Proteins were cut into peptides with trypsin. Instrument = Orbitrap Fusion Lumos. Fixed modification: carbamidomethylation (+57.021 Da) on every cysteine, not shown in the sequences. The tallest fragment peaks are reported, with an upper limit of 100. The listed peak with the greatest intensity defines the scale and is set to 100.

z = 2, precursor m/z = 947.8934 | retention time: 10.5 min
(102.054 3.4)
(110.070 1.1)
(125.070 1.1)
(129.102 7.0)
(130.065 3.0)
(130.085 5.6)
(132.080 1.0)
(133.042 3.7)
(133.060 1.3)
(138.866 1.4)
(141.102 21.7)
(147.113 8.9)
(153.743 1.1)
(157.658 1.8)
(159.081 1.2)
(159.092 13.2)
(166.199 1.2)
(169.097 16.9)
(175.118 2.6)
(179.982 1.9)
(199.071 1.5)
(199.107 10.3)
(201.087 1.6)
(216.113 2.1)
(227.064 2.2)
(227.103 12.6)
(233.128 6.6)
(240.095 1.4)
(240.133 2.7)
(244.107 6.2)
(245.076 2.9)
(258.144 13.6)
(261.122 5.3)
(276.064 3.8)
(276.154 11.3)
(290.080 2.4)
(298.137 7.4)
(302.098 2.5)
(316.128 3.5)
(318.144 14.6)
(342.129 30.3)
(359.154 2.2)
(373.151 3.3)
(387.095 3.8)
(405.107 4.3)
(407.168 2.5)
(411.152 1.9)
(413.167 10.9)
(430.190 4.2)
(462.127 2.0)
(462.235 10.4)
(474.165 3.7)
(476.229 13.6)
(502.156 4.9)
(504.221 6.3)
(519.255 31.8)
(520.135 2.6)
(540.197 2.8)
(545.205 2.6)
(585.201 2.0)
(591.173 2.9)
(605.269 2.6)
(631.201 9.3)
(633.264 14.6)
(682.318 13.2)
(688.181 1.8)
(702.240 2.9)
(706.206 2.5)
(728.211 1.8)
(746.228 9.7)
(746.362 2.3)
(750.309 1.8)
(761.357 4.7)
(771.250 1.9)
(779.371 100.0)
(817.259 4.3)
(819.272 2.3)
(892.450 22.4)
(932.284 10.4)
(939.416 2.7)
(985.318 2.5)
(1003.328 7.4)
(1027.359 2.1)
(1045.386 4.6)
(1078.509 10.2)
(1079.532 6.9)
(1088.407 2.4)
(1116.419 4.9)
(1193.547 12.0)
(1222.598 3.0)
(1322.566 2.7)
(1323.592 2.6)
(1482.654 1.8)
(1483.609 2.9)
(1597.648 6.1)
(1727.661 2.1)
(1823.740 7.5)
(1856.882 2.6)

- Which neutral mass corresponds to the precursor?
  Mass (neutral) 1893.772 Da, computed as (m/z − 1.00728) × 2.

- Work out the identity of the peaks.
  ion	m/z
y1 +K	147.11
y2 +E	276.15
y3 +W	462.24
y4 +G	519.26
y5 +Y	682.32
y6 +P	779.37
y7 +L	892.45
y9 +GE	1078.51
y10 +D	1193.55
y13 +DCE	1597.65
y15 +PE	1823.74
b2 +AP	169.10
b3 +E	298.14
b4 +D	413.17
b6 +CE	702.24
b7 +D	817.26
b9 +GE	1003.33
b10 +L	1116.42
y1-H2O	129.10
y1-NH3	130.09
y2-H2O	258.14
y6-H2O	761.36
b9-H2O	985.32
a2	141.10
PE-CO internal	199.11
GW-CO internal	216.11
ED-H2O internal	227.06
PE internal	227.10
PY-CO internal	233.13
GW internal	244.11
ED internal	245.08
PY internal	261.12
DC internal	276.06
CE internal	290.08
EDG internal	302.10
WE internal	316.13
PYG internal	318.14
PED internal	342.13
GWE internal	373.15
EDC-H2O internal	387.10
EDC internal	405.11
YGW internal	407.17
CEDG internal	462.13
PEDC internal	502.16
PYGW internal	504.22
DCED internal	520.14
PEDCE internal	631.20
PYGWE internal	633.26
PEDCED internal	746.23
E immonium	102.05
C(cam) immonium	133.04
W immonium	159.09

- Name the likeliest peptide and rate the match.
  #1 APEDCEDGELPYGWEK [99%]

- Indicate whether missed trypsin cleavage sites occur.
  Zero missed sites.

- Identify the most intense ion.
  Identity of m/z 779.371: y6 - the last 6 residues (PYGWEK), charge 1+.

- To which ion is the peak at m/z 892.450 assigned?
  The ion y7 accounts for m/z 892.450: the last 7 residues (LPYGWEK), charge 1+.

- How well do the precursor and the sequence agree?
  Against the calculated m/z of 947.8936, the error is -0.2 ppm.